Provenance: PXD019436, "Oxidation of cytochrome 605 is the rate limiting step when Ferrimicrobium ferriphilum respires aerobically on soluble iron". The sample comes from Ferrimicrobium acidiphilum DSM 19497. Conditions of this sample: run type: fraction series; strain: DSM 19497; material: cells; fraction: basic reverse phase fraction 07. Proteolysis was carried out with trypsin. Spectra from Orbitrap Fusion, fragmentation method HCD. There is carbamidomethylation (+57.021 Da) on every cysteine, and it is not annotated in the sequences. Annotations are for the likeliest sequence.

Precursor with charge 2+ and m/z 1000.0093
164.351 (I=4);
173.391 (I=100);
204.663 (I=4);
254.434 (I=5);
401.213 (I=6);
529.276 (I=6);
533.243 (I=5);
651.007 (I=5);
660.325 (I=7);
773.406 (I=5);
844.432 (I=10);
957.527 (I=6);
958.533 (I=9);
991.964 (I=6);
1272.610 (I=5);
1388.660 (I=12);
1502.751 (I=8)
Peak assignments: 844.432 [y7], 660.325 [y5], 401.213 [y3], 957.527 [y8], 529.276 [y4], 773.406 [y6]
Candidates, best first: {"VVNWLDEWIALMQPER": 0.90}
Modified residues: none | Elemental formula: C92H139N23O25S | Calculated mass: 1998.0033 Da | Bonds covered: 6 of 15 | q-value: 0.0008 | Residues whose order the peaks leave open: V1-W8, P14-R16